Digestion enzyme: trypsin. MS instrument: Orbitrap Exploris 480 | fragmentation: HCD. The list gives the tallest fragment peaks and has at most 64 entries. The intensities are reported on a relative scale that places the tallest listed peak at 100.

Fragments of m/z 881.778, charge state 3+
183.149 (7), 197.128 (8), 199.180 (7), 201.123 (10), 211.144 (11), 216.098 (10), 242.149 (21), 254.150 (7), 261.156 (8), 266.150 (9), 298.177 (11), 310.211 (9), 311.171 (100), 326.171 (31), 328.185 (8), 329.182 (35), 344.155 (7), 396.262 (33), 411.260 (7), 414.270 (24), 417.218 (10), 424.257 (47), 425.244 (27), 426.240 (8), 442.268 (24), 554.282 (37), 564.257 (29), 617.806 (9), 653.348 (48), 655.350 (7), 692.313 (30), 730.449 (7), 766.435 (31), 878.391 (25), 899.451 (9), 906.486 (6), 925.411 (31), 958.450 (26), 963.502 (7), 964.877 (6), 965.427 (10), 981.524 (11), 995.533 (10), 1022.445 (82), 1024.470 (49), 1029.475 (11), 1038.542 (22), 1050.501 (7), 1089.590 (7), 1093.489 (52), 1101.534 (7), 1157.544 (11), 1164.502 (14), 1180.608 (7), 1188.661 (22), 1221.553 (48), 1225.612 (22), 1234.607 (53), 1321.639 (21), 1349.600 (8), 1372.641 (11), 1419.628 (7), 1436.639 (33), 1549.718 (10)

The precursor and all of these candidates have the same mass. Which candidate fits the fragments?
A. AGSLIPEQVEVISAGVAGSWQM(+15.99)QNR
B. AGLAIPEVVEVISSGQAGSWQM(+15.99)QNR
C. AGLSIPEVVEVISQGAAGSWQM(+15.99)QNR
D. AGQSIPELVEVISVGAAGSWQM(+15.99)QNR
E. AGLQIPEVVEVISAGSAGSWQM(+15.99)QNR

Choose C, AGLSIPEVVEVISQGAAGSWQM(+15.99)QNR.

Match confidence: very strong
Assignments: 183.149 int(IP-CO); 201.123 int(LS); 211.144 int(IP); 216.098 int(SQ); 242.149 b3; 298.177 int(SIP); 311.171 b4-H2O; 326.171 int(PEV); 328.185 int(EVV); 329.182 b4; 344.155 int(SQGA); 411.260 int(LSIP); 414.270 a5; 417.218 y3; 424.257 b5-H2O; 442.268 b5; 554.282 int(PEVVE); 564.257 y4; 653.348 int(PEVVEV); 692.313 y5; 878.391 y6; 958.450 y8-CH4SO; 965.427 y7; 995.533 b10; 1022.445 y8; 1093.489 y9; 1101.534 y20²⁺; 1157.544 y11-CH4SO; 1221.553 y11; 1349.600 y12; 1372.641 y13-CH4SO; 1419.628 y13-NH3; 1436.639 y13; 1549.718 y14